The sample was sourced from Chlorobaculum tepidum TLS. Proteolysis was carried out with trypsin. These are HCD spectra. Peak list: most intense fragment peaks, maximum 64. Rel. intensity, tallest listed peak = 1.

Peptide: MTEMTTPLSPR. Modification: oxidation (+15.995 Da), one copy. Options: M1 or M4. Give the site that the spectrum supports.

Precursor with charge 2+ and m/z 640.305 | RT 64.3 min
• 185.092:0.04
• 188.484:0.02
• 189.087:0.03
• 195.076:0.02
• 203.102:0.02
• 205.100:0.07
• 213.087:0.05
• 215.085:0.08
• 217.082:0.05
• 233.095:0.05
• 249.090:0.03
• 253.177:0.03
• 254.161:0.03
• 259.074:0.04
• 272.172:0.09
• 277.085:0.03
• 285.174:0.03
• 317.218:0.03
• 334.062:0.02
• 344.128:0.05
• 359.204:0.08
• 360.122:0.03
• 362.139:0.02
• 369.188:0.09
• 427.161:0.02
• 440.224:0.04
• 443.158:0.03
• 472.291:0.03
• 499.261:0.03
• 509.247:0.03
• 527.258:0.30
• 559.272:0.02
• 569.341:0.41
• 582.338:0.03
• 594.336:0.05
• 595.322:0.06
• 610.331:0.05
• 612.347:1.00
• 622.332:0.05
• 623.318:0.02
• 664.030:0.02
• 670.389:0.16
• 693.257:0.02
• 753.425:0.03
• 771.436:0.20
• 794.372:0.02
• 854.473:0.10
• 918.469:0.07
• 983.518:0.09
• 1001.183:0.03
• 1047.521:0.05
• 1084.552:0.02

The location is M4: MTEM(ox)TTPLSPR. On the basis of b2 at 233.095, y8 at 918.469 and y9 at 1047.521, the site that fits is M4, not M1.

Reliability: confident
Explained peaks: [(569.341, "y5"), (771.436, "y7"), (670.389, "y6"), (854.473, "y8-CH4SO"), (983.518, "y9-CH4SO"), (272.172, "y2"), (215.085, "b2-H2O"), (359.204, "y3"), (205.100, "a2"), (918.469, "y8"), (233.095, "b2"), (1047.521, "y9"), (344.128, "b3-H2O"), (254.161, "y2-H2O"), (753.425, "y7-H2O"), (472.291, "y4"), (285.174, "y5^2"), (693.257, "b6-H2O"), (362.139, "b3")]